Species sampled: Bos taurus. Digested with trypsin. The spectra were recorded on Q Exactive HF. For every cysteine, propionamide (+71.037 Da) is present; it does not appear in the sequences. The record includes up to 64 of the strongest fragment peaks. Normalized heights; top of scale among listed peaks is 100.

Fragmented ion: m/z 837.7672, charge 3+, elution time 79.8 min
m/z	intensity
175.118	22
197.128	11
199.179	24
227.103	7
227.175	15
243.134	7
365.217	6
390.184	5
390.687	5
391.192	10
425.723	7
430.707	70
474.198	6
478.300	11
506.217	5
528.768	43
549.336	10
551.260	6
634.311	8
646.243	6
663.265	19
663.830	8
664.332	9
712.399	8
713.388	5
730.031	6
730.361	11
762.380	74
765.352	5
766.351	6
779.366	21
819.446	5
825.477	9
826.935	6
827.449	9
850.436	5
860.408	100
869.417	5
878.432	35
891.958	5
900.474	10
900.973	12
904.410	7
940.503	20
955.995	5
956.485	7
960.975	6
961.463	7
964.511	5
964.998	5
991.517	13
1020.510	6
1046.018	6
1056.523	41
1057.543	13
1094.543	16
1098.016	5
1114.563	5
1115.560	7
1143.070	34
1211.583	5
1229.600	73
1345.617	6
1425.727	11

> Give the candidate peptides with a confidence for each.
ILPPGLLAYLDSSDPVPEKDTDR, probability 0.99

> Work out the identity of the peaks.
175.118: y1 | 197.128: internal PV | 199.179: a2 | 227.103: internal PE | 227.175: b2 | 365.217: internal LPPG | 391.192: y3 | 430.707: y7++ | 478.300: b5 | 506.217: y4 | 528.768: y9++ | 549.336: internal PPGLLA | 634.311: y5 | 730.031: y20+++ | 730.361: y20+++ M+1 | 762.380: y21+++ | 860.408: y7 | 904.410: y16++ | 1046.018: y19++ | 1056.523: y9 | 1094.543: y20++ | 1143.070: y21++ | 1345.617: y12